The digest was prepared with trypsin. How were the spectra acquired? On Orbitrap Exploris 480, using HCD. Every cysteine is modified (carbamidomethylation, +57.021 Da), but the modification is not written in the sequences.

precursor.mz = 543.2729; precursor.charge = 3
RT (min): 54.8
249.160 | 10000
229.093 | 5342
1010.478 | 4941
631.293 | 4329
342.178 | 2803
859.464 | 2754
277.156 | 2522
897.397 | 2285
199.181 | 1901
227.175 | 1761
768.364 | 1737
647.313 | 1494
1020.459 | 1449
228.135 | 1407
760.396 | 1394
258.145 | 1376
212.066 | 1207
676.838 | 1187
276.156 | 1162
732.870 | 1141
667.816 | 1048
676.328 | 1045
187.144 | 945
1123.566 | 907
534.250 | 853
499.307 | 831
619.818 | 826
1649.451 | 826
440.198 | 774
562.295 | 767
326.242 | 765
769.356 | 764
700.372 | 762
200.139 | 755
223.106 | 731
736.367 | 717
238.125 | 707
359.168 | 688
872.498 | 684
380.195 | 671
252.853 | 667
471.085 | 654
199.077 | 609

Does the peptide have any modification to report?
No.

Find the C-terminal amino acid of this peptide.
Lysine, written K.

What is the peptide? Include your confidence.
- YLNNIIEHPEEEK 99%

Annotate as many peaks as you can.
199.181  internal II-CO
200.139  internal LN-CO
227.175  internal II
228.135  internal LN
229.093  internal NN
249.160  a2
258.145  y2-H2O
276.156  y2
277.156  b2
342.178  internal LNN
380.195  internal IEH
440.198  y7-H2O++
534.250  y4
562.295  y9++
631.293  y5
667.816  b11-H2O++
676.328  y11++
676.838  b11++
732.870  y12++
768.364  y6
897.397  y7
1010.478  y8
1123.566  y9

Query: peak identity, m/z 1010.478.
The peak at m/z 1010.478 is assigned to y8, which represents the last 8 residues (IEHPEEEK), charge 1+.

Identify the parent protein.
UBX domain-containing protein (RvY_07960-1, A0A1D1V455, Ramazzottius varieornatus), residues 187 to 199.

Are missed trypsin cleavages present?
No, none.

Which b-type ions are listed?
b2 and b11.